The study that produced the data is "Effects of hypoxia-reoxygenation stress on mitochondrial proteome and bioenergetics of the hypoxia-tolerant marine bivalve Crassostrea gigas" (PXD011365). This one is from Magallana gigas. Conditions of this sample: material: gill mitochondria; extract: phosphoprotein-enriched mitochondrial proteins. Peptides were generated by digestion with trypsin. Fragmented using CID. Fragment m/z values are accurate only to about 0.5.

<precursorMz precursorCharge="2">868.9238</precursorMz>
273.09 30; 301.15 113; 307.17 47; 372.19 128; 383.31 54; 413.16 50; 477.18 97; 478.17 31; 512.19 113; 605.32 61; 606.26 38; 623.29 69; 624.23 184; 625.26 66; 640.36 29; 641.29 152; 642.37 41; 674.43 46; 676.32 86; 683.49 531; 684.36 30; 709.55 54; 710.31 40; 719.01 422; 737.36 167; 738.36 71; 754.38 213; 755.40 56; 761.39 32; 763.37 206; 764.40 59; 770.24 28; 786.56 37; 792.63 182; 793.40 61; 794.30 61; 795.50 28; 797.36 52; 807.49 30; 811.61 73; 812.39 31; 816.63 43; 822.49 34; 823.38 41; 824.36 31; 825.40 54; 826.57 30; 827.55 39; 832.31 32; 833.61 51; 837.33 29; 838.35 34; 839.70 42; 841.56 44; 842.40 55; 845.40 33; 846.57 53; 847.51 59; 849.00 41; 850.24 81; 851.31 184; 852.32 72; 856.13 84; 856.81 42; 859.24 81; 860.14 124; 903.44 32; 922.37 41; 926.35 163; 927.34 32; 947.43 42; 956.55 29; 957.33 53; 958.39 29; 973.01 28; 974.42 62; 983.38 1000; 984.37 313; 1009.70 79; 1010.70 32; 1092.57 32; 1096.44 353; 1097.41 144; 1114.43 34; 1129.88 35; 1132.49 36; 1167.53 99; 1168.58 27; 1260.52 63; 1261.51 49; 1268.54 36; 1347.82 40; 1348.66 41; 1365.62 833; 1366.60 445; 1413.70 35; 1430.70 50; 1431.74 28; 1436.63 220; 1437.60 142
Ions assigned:
| m/z | ion |
|---|---|
| 273.09 | a2+ |
| 301.15 | b2+ |
| 307.17 | y2+ |
| 372.19 | b3+ |
| 477.18 | y4+ |
| 478.17 | y4+ isotope |
| 605.32 | y5+ |
| 623.29 | b6-H2O+ |
| 624.23 | b6-NH3+ |
| 625.26 | b6-NH3+ isotope |
| 641.29 | b6+ |
| 642.37 | b6+ isotope |
| 676.32 | y6+ |
| 683.49 | y13++ |
| 719.01 | y14++ |
| 737.36 | b7-NH3+ |
| 738.36 | b7-NH3+ isotope |
| 754.38 | b7+ |
| 755.40 | b7+ isotope |
| 763.37 | y7+ |
| 764.40 | y7+ isotope |
| 860.14 | prec-H2O++ |
| 926.35 | y8+ |
| 927.34 | y8+ isotope |
| 974.42 | b9+ |
| 983.38 | y9+ |
| 984.37 | y9+ isotope |
| 1096.44 | y10+ |
| 1097.41 | y10+ isotope |
| 1114.43 | b11-H2O+ |
| 1132.49 | b11+ |
| 1167.53 | y11+ |
| 1168.58 | y11+ isotope |
| 1260.52 | b12+ |
| 1261.51 | b12+ isotope |
| 1268.54 | y12+ |
| 1348.66 | y13-NH3+ |
| 1365.62 | y13+ |
| 1366.60 | y13+ isotope |
| 1413.70 | b14-NH3+ |
| 1430.70 | b14+ |
| 1431.74 | b14+ isotope |
| 1436.63 | y14+ |
| 1437.60 | y14+ isotope |
Sequence: [Carbamidomethyl]-GWAPTAIGYSAQGLC[Carbamidomethyl]K, 65%
Neutral mass: 1735.833 Da